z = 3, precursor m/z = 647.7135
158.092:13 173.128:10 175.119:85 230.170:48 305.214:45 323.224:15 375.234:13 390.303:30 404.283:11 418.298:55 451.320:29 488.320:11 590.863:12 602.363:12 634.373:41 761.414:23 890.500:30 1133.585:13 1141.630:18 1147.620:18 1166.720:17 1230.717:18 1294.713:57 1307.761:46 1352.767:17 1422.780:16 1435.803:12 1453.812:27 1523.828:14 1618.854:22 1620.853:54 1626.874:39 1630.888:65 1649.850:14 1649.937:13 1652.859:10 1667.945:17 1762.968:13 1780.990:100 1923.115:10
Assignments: 175.119 y1 +R; 375.234 y3 +TV; 488.320 y4 +I; 761.414 y7 +DGT; 1307.761 y9 +NK[+304.2071]; 1422.780 y10 +D; 1523.828 y11 +T; 418.298 b1 +[+304.2071]-I; 634.373 b3 +TD; 590.863 b5^2 +NK[+304.2071]; 1352.767 b7 +DG; 1453.812 b8 +T; 1667.945 b10 +IT; 158.092 y1-NH3; 1435.803 b8-H2O; 1649.937 b10-H2O; 390.303 a1; 305.214 intact tag
Possible sequences:
- [+304.2071]-ITDNK[+304.2071]DGTITVR (confidence 99%)
Modified residues: a TMTpro tag on the N-terminus and a TMTpro tag on K5
Theoretical neutral mass: 1940.1188 Da
Precursor error: -0.1 ppm
Bond coverage: 9 of 11
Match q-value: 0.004
From protein: Filamin-C (Flnc, Q8VHX6)
Position in protein: 1815-1826
Taxon: Mus musculus
Neutral mass: 1940.119 Da
Cleavage: one end was not made by the enzyme
Order not shown by the fragments: N4-K5, D6-G7

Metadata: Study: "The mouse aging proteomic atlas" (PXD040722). Derived from Mus musculus. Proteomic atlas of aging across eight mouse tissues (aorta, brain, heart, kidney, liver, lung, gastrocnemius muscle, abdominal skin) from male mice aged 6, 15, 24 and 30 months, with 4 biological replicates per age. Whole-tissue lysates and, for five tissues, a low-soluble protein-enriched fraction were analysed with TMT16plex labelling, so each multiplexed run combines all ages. Experimental condition: strain: C57BL/6J; genotype: wild type; mixed in run: ages 6, 15, 24 and 30 months. Protein cleavage by trypsin. The instrument was Orbitrap Fusion Lumos.